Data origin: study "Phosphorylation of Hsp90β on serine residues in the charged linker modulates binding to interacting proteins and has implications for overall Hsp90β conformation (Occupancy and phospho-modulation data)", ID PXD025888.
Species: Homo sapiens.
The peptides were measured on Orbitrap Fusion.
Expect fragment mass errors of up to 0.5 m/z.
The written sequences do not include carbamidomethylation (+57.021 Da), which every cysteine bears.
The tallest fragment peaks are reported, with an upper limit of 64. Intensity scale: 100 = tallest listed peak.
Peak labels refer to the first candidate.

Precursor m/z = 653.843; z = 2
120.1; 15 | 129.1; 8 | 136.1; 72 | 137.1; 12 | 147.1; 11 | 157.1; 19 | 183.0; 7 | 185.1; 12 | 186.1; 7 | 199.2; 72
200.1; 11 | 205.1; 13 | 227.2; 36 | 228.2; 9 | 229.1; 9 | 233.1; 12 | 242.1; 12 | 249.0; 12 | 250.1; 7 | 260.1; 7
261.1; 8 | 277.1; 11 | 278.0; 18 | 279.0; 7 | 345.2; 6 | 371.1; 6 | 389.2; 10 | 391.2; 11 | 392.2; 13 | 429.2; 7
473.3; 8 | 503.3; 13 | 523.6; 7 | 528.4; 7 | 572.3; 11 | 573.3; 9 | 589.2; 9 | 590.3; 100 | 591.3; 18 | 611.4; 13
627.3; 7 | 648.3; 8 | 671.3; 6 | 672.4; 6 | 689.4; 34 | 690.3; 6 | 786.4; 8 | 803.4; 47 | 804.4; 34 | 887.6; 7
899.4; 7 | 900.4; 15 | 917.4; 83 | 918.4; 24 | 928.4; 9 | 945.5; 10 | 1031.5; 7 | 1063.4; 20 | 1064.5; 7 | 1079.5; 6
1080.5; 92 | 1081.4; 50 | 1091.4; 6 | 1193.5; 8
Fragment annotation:
| m/z | ion |
|---|---|
| 185.1 | y(1) |
| 242.1 | y(2) |
| 389.2 | y(3) |
| 503.3 | y(4) |
| 590.3 | y(5) |
| 689.4 | y(6) |
| 345.2 | y(6)++ |
| 803.4 | y(7) |
| 917.4 | y(8) |
| 1080.5 | y(9) |
| 1193.5 | y(10) |
| 227.2 | b(2) |
| 371.1 | y(3)-H2O |
| 572.3 | y(5)-H2O |
| 671.3 | y(6)-H2O |
| 672.4 | y(6)-NH3 |
| 899.4 | y(8)-H2O |
| 1063.4 | y(9)-NH3 |
| 199.2 | a(2) |
| 900.4 | b(8)-H2O or y(8)-NH3 |
| 120.1 | immonium F |
| 136.1 | immonium Y |
| 591.3 | y(5) M+1 |
| 690.3 | y(6) M+1 |
| 1064.5 | y(9)-NH3 M+1 |
| 1081.4 | y(9) M+1 |
Ranked matches:
- LLYNNVSNFGR(+10) 0.99
Matched intensity: 66%
Bonds covered: 10 of 10
Measured neutral mass: 1305.671 Da
Order not fixed by the main ion series: none